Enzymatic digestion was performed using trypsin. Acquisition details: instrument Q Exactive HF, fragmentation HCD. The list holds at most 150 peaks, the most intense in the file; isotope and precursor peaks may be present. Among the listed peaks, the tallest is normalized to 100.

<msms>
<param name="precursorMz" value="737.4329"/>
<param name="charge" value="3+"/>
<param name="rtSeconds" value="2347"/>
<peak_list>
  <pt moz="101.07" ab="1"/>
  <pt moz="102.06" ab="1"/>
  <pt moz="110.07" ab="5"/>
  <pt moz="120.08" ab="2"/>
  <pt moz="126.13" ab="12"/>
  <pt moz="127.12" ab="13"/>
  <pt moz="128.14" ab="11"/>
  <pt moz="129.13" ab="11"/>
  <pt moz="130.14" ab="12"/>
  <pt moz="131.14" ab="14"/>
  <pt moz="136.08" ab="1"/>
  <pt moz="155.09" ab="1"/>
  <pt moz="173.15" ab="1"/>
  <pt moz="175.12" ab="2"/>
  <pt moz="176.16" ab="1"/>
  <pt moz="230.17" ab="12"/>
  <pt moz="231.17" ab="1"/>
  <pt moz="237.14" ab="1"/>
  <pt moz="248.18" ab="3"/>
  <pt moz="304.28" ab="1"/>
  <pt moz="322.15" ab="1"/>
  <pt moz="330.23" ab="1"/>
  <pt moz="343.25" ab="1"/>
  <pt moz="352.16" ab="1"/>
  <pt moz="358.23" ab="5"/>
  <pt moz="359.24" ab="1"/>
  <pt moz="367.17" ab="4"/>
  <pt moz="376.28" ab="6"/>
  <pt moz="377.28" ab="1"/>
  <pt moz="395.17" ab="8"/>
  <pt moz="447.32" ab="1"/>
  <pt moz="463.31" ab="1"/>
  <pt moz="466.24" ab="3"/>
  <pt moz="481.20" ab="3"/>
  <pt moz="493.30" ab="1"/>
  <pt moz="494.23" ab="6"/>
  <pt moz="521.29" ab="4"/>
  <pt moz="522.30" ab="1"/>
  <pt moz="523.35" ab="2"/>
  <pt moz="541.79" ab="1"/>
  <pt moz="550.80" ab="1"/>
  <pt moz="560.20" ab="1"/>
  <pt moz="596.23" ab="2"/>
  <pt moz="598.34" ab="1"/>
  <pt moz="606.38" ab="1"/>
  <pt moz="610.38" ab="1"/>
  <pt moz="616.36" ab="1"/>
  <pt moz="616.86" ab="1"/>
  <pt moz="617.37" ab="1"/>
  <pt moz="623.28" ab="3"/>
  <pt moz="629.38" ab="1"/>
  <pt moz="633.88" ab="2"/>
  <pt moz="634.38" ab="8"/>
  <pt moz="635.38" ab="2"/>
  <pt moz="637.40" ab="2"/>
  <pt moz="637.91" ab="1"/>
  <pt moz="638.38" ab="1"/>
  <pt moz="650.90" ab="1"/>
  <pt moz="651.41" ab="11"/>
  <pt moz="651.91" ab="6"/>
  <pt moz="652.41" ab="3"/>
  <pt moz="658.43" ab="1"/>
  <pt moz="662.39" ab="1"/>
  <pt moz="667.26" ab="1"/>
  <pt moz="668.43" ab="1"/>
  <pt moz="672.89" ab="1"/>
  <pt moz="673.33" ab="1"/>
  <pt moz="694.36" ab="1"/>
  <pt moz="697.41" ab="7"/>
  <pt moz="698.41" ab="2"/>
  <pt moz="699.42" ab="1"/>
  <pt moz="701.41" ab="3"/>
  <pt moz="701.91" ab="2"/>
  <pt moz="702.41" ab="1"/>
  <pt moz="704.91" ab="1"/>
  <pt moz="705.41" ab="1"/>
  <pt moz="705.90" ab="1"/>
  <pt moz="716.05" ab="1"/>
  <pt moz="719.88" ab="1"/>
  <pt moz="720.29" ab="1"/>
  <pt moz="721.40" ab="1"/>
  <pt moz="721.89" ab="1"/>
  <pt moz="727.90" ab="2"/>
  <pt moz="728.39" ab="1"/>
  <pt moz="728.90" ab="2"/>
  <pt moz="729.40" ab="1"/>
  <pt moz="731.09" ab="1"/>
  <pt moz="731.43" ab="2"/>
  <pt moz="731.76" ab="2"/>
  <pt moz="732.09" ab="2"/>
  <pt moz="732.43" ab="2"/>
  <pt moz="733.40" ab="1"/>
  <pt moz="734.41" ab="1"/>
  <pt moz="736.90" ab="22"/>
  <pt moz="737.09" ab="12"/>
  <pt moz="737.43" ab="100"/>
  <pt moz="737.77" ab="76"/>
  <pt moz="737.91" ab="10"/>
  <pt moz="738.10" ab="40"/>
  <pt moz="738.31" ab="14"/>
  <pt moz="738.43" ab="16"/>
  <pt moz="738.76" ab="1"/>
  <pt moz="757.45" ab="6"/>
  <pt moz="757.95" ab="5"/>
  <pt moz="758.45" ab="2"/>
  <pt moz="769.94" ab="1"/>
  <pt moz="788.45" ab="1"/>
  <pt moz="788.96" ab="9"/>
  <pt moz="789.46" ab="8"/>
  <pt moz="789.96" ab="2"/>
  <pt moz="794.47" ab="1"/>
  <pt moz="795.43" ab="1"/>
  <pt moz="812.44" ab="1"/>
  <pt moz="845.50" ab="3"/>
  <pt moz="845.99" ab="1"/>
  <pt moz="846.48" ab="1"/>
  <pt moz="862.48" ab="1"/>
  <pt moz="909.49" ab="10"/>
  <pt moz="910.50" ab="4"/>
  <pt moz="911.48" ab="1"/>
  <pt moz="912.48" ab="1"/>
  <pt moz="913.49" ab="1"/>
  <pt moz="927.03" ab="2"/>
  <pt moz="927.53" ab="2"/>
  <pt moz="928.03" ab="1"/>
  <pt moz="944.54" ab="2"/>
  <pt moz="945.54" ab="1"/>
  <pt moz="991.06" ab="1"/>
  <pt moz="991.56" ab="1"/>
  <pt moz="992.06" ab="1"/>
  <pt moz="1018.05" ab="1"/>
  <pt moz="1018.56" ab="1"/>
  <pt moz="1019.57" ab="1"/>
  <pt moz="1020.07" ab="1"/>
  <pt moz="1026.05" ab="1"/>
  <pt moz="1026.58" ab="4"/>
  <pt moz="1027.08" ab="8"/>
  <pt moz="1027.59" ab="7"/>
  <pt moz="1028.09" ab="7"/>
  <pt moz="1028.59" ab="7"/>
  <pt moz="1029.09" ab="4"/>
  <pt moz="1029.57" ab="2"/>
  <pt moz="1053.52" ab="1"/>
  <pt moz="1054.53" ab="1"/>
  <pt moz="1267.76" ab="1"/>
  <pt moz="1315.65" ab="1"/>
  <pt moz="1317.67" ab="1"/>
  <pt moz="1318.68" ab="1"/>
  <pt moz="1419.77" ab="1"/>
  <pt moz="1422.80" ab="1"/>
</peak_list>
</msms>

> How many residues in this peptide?
13 amino acid residues.

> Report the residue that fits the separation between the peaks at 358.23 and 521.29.
Delta = 163.06; match: tyrosine (Y) (residue mass 163.06).

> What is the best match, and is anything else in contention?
{"[TMT6plex]-QYLPNVK[TMT6plex]PDSSFK[TMT6plex]": "99%"}

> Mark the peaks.
101.07,imm. Q
120.08,imm. F
126.13,tag reporter
127.12,tag reporter
128.14,tag reporter
129.13,tag reporter
130.14,tag reporter
131.14,tag reporter
136.08,imm. Y
230.17,tag ion
231.17,tag ion 13C
330.23,a1
358.23,b1
359.24,b1 13C
376.28,y1
377.28,y1 13C
493.30,a2
521.29,b2
522.30,b2 13C
523.35,y2
606.38,a3
610.38,y3
616.36,b3-H2O
633.88,y7^2
634.38,b3
635.38,b3 13C
651.41,b7^2
651.91,b7^2 13C
652.41,b7^2 13C2
668.43,int PNVK[TMT6plex]
697.41,y4
698.41,y4 13C
699.42,y4 13C2
731.43,b4
732.43,b4 13C
737.43,p^3
737.77,p^3 13C
738.10,p^3 13C2
738.43,p^3 13C3
757.45,b9^2
757.95,b9^2 13C
758.45,b9^2 13C2
788.96,y10^2
789.46,y10^2 13C
789.96,y10^2 13C2
812.44,y5
845.50,y11^2
845.99,y11^2 13C
909.49,y6
910.50,y6 13C
927.03,y12^2
927.53,y12^2 13C
928.03,y12^2 13C2
944.54,b6
945.54,b6 13C

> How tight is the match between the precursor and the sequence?
Since the calculated m/z is 737.4311, the error works out to +2.4 ppm.

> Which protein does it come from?
ER membrane protein complex subunit 1 (Emc1, A0A8I5ZYA8), residues 562 to 574.